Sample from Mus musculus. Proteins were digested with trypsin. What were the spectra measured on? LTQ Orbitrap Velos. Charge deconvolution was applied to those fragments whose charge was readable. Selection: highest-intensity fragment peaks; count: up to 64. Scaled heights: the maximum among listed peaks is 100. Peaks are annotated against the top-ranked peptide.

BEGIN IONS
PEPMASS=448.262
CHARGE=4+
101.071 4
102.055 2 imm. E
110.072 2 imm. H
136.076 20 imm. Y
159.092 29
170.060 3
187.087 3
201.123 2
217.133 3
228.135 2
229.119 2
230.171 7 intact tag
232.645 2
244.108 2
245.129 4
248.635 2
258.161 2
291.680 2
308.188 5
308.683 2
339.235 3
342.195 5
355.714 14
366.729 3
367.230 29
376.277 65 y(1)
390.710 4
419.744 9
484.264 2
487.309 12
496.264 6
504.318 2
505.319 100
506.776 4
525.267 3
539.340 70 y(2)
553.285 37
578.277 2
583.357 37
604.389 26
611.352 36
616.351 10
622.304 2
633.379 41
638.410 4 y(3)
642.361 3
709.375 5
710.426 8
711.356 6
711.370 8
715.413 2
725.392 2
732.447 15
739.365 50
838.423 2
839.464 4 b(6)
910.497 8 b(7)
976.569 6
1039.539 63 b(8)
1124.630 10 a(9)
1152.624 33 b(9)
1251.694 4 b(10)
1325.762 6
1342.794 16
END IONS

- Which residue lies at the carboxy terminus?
  Lysine (K).

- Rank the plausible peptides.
    AK(tmt)TDHGAEIVYK(tmt): very strong

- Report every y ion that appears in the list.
  y1, y2 and y3.

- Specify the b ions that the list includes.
  b6, b7, b8, b9 and b10.

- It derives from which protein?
  Microtubule-associated protein tau (Mapt, P10637), residues 676 to 687.

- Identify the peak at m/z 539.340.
  m/z 539.340, ion y(2), the last 2 residues (YK), charge 1+.